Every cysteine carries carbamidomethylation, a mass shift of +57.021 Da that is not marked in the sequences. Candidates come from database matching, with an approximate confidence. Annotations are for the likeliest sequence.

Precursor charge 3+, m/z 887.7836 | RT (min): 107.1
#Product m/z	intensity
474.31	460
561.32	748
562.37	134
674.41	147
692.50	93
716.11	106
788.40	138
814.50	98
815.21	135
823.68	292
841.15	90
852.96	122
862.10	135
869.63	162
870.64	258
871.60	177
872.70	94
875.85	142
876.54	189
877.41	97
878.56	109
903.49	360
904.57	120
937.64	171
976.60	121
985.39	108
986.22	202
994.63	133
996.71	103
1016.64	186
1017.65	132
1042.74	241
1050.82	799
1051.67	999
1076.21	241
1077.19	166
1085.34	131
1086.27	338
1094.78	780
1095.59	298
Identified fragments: 474.31 -> y4 | 561.32 -> y5 | 562.37 -> y5 M+1 | 674.41 -> y6 | 692.50 -> b6 | 716.11 -> b13^2+ | 788.40 -> y7 | 814.50 -> b15-H2O^2+ | 823.68 -> b15^2+ | 876.54 -> b8 | 877.41 -> b8 M+1 | 903.49 -> y8 | 904.57 -> y8 M+1 | 937.64 -> b17^2+ | 994.63 -> b18^2+ | 1016.64 -> y9 | 1017.65 -> y9 M+1 | 1094.78 -> b20^2+
Proposed peptide: SLQFSEPSKDPLTSQIDNLSPTTR, 0.90
Modifications: none
Molecular formula: C114H185N31O42
Error: -0.1 ppm
Explained intensity: 46%
Cleavages seen: 9 of 23
Measured neutral mass: 2660.329 Da

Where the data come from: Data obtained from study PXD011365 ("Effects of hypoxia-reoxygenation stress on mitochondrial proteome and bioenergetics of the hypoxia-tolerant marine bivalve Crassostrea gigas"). The sample analysed here came from Magallana gigas. Sample details: material: gill mitochondria; extract: phosphoprotein-enriched mitochondrial proteins. Protein digestion was performed with trypsin. Precursor fragmentation: CID. The fragment scans are low resolution (about ±0.5 m/z).